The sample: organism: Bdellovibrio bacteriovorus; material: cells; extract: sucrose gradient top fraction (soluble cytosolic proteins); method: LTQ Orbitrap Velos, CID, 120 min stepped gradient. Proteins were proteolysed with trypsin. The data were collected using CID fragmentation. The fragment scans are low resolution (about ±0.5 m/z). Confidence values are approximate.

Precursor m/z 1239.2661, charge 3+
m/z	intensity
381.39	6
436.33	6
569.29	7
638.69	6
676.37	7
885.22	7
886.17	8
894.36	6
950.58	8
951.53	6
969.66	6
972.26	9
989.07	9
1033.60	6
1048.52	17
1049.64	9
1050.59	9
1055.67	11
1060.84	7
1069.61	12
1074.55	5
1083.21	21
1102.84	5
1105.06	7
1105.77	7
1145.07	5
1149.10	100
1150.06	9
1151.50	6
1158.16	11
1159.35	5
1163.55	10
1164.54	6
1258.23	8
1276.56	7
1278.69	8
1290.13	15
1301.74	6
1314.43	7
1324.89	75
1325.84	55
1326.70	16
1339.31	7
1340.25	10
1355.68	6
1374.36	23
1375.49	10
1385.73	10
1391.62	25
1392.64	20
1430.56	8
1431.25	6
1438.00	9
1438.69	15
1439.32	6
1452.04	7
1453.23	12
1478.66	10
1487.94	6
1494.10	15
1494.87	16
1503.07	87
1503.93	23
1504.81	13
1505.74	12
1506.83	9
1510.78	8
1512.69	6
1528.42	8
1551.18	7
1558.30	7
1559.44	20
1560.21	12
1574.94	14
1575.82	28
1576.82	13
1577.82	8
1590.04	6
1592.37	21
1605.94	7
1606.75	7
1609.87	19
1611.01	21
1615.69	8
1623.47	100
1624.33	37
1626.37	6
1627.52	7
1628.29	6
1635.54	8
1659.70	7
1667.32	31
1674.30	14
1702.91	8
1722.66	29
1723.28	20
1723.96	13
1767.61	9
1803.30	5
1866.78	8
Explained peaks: 381.39 y3 +SFK; 1048.52 y9; 1163.55 y10 +D; 1276.56 y11 +L; 1391.62 y12 +D; 1575.82 y14 +AL; 1324.89 y23++; 1374.36 y24++ +V; 1438.69 y25++ +Q; 1503.07 y26++ +E; 1559.44 y27++ +I; 1609.87 y28++ +T; 1674.30 y29++ +Q; 1722.66 y30++ +P; 969.66 b10; 1385.73 b14; 950.58 y17-H2O++; 1702.91 b32-H2O++; 1049.64 y9 isotope; 1164.54 y10 isotope; 1392.64 y12 isotope; 1576.82 y14 isotope
ID: GSGAPQTIEQVGIFSYYNEVALDLDSENSHLSFK - 99%
Mods: none; Calculated mass: 3714.7690 Da; Error: +2.0 ppm; Bond coverage: 15 of 33; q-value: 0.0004; Protein: 2-succinyl-5-enolpyruvyl-6-hydroxy-3-cyclohexene-1-carboxylate synthase (menD, Q6MHQ6); Species: Bdellovibrio bacteriovorus